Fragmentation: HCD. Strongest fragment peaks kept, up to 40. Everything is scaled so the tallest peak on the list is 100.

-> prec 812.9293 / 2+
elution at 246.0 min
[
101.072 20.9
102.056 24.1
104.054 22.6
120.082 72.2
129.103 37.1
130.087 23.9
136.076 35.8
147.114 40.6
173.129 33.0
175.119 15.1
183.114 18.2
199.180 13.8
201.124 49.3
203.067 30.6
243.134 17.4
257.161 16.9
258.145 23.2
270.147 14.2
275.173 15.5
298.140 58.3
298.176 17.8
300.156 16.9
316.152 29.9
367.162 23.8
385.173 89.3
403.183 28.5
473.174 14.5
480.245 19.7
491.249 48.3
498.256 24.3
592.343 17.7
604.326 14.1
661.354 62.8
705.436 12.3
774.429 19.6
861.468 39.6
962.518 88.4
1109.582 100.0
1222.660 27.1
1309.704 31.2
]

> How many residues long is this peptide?
A total of 15 residues.

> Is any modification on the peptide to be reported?
The answer is no.

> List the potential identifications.
DSLSLFTSLGLSEQK - firm

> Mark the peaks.
y1 147.114
y2 275.173
y4 491.249
y5 604.326
y6 661.354
y7 774.429
y8 861.468
y9 962.518
y10 1109.582
y11 1222.660
y12 1309.704
b2 203.067
b3 316.152
b4 403.183
y1-18 129.103
y1-17 130.087
y2-18 257.161
y2-17 258.145
b3-18 298.140
b4-18 385.173
b5-18 498.256
int(SL-28) 173.129
int(SL-18) 183.114
int(SL) 201.124
Imm-Q 101.072
Imm-E 102.056
Imm-F 120.082

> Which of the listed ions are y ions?
y1, y2, y4, y5, y6, y7, y8, y9, y10, y11 and y12.

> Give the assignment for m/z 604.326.
mz=604.326; ion=y5; description=the last 5 residues (LSEQK), charge 1+

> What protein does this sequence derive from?
Glutamine--tRNA ligase (QARS1, P47897), residues 5 to 19.

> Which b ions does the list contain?
b2, b3 and b4.